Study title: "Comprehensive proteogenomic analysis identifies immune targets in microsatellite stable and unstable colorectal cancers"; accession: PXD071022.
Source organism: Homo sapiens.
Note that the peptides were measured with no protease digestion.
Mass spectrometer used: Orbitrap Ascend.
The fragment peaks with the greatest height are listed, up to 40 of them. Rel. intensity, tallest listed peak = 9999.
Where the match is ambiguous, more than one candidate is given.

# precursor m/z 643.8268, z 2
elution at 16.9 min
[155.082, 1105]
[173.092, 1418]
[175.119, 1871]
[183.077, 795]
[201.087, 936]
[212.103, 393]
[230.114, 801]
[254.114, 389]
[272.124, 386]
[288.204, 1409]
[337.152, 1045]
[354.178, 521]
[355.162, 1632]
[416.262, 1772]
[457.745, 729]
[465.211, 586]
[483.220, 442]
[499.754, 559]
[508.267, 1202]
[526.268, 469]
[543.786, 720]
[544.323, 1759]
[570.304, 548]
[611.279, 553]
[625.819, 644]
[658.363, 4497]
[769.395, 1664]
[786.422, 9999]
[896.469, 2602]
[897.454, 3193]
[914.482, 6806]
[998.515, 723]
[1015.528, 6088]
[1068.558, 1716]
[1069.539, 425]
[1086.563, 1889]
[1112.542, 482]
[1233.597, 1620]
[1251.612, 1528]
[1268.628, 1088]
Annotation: 175.119 (y1); 288.204 (y2); 416.262 (y3); 544.323 (y4); 658.363 (y5); 786.422 (y6); 914.482 (y7); 457.745 (y7^2); 1015.528 (y8); 508.267 (y8^2); 1086.563 (y9); 543.786 (y9^2); 201.087 (b2); 272.124 (b3); 1112.542 (b10); 769.395 (y6-NH3); 897.454 (y7-NH3); 499.754 (y8-NH3^2); 1068.558 (y9-H2O); 1069.539 (y9-NH3); 570.304 (y10-H2O^2); 183.077 (b2-H2O); 254.114 (b3-H2O); 355.162 (b4-H2O); 483.220 (b5-H2O); 611.279 (b6-H2O); 173.092 (a2); 212.103 (int. TQ-H2O); 230.114 (int. TQ)
Call: EAATQQNQQLR, secure, 99%
PTMs: none
Theoretical neutral mass: 1285.6375 Da
Bond coverage: 9 of 10
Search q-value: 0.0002